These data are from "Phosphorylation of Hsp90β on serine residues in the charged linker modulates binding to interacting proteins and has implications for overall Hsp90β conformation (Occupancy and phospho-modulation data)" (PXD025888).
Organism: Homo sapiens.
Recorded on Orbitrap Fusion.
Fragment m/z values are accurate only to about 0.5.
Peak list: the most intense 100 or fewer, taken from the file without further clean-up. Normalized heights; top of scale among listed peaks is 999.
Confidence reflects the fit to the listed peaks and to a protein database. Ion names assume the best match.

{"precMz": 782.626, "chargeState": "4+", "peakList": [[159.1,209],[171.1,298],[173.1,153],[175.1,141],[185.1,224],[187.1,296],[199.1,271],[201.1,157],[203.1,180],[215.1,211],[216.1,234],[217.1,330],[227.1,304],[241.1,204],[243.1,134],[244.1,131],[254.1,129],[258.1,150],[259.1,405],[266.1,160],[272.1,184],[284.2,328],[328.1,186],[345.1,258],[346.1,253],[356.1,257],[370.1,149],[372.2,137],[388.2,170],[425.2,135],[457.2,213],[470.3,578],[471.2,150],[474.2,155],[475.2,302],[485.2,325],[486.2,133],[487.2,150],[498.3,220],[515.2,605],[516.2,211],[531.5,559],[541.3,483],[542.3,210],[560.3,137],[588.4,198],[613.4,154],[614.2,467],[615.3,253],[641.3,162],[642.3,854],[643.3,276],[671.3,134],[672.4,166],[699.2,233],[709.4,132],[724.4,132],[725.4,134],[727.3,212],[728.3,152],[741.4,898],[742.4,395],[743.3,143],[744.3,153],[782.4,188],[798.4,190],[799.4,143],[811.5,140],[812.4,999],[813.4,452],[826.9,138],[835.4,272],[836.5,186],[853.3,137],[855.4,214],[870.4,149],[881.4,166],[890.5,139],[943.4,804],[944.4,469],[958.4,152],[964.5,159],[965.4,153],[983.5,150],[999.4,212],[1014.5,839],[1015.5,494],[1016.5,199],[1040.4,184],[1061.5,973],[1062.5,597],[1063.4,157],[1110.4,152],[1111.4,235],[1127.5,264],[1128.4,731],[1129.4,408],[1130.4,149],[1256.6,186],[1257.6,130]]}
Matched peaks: 159.1: immonium W | 171.1: b2 | 254.1: b3-H2O | 266.1: y2-H2O | 272.1: b3 | 284.2: y2 | 470.3: y3 | 471.2: y3 iso1 | 487.2: a5 | 515.2: b5 | 516.2: b5 iso1 | 541.3: y4 | 542.3: y4 iso1 | 642.3: y5 | 643.3: y5 iso1 | 724.4: y6-NH3 or b7-NH3 | 741.4: y6 | 742.4: y6 iso1 | 812.4: y7 | 813.4: y7 iso1 | 870.4: b8 | 943.4: y8 | 944.4: y8 iso1 | 999.4: b9 | 1014.5: y9 | 1015.5: y9 iso1 | 1110.4: b10-H2O | 1111.4: b10-NH3 | 1127.5: y10 | 1128.4: b10 | 1129.4: b10 iso1 | 1256.6: y11 | 1257.6: y11 iso1
Sequence: AVTNEPEEEELATLSEEEIAMAVTAWEK[+8.0142], 99%
PTMs: a heavy SILAC label on K28
Molecular formula: C128[13C]6H211N29[15N]2O52S
Monoisotopic mass: 3126.4682 Da
Matched intensity: 47%
Protein: Methionine--tRNA ligase, cytoplasmic (MARS1, P56192)
Position in protein: 215-242
Species: Homo sapiens
Measured neutral mass: 3126.475 Da
Stretches of unproven order: A1-V2, N4-E5, P6-E8, L11-E17, E27-K28